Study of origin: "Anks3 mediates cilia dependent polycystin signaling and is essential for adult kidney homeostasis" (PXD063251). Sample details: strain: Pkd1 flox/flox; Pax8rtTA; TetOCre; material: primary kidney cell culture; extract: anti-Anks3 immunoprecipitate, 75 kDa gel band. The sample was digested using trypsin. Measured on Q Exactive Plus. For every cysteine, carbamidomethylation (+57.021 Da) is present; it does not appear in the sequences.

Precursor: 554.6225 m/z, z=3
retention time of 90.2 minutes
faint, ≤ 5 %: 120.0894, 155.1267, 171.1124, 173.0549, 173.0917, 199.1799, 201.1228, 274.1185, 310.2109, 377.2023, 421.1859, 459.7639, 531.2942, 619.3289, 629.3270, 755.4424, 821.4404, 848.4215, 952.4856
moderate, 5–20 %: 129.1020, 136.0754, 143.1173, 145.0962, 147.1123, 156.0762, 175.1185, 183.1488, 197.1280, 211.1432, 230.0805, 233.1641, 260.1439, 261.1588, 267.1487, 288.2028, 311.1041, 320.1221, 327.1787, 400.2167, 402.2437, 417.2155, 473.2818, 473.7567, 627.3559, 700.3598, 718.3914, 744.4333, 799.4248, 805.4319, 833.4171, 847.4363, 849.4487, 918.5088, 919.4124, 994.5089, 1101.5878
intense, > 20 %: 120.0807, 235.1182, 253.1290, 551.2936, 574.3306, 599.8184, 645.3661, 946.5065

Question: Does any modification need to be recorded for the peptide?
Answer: No modifications to list.

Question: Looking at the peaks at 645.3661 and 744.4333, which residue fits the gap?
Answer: Here the gap is 99.0672, a match for valine (V) with its residue mass of 99.0684.

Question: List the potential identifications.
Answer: MKETDLEAVATAVQR
Confidence: 0.99

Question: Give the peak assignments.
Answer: 175.1185 y1, 402.2437 y3, 473.2818 y4, 574.3306 y5, 645.3661 y6, 744.4333 y7, 260.1439 b2, 627.3559 y6-H2O